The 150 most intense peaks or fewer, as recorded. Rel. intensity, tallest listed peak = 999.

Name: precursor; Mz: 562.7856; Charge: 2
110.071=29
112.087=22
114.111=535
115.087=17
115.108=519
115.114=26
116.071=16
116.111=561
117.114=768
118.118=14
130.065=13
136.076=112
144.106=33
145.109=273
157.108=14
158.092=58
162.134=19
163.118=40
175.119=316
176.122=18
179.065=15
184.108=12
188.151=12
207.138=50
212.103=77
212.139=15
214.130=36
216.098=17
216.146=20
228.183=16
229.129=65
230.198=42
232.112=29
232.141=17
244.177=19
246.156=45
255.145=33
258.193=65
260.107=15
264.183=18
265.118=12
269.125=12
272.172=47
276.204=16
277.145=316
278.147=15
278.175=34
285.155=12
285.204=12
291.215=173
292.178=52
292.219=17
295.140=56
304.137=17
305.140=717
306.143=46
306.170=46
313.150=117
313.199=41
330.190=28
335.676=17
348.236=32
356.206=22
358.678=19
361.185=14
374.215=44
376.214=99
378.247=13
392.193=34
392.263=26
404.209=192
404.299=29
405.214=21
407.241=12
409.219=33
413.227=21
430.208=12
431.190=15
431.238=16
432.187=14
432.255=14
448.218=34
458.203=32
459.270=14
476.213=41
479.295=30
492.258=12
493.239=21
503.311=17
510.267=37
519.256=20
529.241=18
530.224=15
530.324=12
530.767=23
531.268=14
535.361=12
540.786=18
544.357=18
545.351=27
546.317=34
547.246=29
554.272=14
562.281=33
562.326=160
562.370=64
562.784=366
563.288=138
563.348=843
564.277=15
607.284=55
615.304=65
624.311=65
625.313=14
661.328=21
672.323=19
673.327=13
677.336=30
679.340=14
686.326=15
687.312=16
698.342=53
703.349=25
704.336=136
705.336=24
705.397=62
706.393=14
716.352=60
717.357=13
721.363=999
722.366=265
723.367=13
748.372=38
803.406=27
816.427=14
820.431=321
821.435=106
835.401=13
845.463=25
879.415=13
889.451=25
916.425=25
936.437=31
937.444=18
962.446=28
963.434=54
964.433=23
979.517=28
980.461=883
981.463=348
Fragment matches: 175.119 y(1)+, 246.156 y(2)+, 409.219 y(3)+, 510.267 y(4)+, 624.311 y(5)+, 721.363 y(6)+, 361.185 y(6)++, 820.431 y(7)+, 305.140 b(1)+, 404.209 b(2)+, 615.304 b(4)+, 716.352 b(5)+, 879.415 b(6)+, 157.108 y(1)-H2O+, 158.092 y(1)-NH3+, 229.129 y(2)-NH3+, 392.193 y(3)-NH3+, 492.258 y(4)-H2O+, 493.239 y(4)-NH3+, 607.284 y(5)-NH3+, 703.349 y(6)-H2O+, 704.336 y(6)-NH3+, 803.406 y(7)-NH3+, 698.342 b(5)-H2O+, 277.145 a(1)+, 376.214 a(2)+, 554.272 p-NH3++, 562.784 p++, 184.108 internal PN-CO, 212.103 internal PN, 216.098 internal NT, 265.118 internal TY, 295.140 internal PNT-H2O, 313.150 internal PNT, 476.213 internal PNTY, 112.087 imm(R-NH3), 136.076 imm(Y), 145.109 intact tag, 114.111 tag reporter, 115.108 tag reporter, 115.114 tag reporter, 116.111 tag reporter, 117.114 tag reporter, 118.118 tag reporter isotope, 176.122 y(1)+ isotope, 278.147 a(1)+ isotope, 306.143 b(1)+ isotope, 405.214 b(2)+ isotope, 563.288 p++ isotope, 625.313 y(5)+ isotope, 705.336 y(6)-NH3+ isotope, 717.357 b(5)+ isotope, 722.366 y(6)+ isotope, 723.367 y(6)+ 2nd isotope, 821.435 y(7)+ isotope
ID: (itraq4)-C(cam)VPNTYAR
Assignment confidence: firm, 99%
Modified residues: an iTRAQ 4-plex tag on the N-terminus and carbamidomethylation on C1 | Precursor error: +0.0 ppm | Backbone bonds with an ion: 7 of 7 | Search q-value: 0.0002 | Protein match: Disintegrin and metalloproteinase domain-containing protein 5 (Adam5, Q3TTE0) | Position in protein: 468-475 | Species: Mus musculus

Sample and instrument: Source organism: Mus musculus. The proteins had been digested by trypsin. Acquisition was done on Q Exactive.